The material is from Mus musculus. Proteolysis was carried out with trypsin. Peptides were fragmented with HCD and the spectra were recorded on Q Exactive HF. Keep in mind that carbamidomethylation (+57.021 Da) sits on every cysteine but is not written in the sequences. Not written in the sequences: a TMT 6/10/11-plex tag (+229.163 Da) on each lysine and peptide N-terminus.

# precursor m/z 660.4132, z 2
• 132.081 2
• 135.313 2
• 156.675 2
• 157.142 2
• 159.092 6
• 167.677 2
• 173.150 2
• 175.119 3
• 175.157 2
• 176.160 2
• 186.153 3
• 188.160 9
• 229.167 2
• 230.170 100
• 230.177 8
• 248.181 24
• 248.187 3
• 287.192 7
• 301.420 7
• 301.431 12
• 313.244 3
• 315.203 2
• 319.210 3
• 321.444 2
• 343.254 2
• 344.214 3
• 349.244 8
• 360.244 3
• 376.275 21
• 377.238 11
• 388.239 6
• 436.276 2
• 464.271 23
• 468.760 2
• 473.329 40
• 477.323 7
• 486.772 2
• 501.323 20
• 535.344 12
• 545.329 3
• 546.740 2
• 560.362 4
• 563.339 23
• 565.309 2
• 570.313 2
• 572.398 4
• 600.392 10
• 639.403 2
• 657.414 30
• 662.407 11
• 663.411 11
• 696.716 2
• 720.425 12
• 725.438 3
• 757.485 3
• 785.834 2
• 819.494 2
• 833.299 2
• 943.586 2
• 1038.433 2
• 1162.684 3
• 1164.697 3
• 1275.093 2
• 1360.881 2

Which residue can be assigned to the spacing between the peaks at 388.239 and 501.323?
It works out to 113.084, which fits leucine or isoleucine (L/I) (residue mass 113.084).

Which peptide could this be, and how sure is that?
GTLVGWTK (confidence 90%)

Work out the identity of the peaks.
376.275 y1
477.323 y2
720.425 y4
819.494 y5
287.192 b1
388.239 b2
501.323 b3
600.392 b4
657.414 b5
639.403 b5-18
360.244 a2
473.329 a3
572.398 a4
159.092 immonium W
230.170 cleaved tag

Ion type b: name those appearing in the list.
b1, b2, b3, b4 and b5.

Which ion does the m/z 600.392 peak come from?
The identity of the m/z 600.392 peak is b4: the first 4 residues (GTLV), charge 1+.

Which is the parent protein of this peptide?
Hexokinase HKDC1 (Hkdc1, Q91W97), residues 611 to 618.

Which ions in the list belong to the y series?
y1, y2, y4 and y5.